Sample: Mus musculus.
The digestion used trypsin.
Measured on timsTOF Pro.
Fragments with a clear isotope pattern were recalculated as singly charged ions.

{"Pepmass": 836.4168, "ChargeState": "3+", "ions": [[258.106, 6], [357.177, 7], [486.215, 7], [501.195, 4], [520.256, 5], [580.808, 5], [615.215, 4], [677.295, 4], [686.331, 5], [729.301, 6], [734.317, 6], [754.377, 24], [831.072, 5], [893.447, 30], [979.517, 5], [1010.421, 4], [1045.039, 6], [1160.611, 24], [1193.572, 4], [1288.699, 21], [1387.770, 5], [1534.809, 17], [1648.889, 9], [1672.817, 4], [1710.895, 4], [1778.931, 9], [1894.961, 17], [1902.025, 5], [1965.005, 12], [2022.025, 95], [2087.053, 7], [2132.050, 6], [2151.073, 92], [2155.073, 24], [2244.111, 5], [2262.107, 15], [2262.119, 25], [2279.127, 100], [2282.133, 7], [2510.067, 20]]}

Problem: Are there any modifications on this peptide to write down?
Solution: Yes. The peptide carries the following: oxidation on M10.

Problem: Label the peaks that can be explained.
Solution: 520.256 y4 | 893.447 y7 +PYL | 1160.611 y10 +PGL | 580.808 y10++ | 1288.699 y11 +K | 1387.770 y12 +V | 1534.809 y13 +M[+15.9949] | 1778.931 y15 +ML | 1965.005 y17 +AD | 2022.025 y18 +G | 2151.073 y19 +E | 2279.127 y20 +Q | 357.177 b3 +DIQ | 486.215 b4 +E | 729.301 b7 +GAD | 2087.053 y19-CH4SO | 2262.107 y20-NH3 | 258.106 int QE

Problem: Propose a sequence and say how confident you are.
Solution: DIQEGADMLM[+15.9949]VKPGLPYLDMVR (0.90); alternatively DIQEGADM[+15.9949]LMVKPGLPYLDMVR (0.05)
Positional isomers that this scan does not fully resolve.

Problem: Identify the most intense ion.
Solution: The annotation at m/z 2279.127 is y20, which stands for the last 20 residues (QEGADMLMVKPGLPYLDMVR), charge 1+.

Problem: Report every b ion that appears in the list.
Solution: b3, b4 and b7.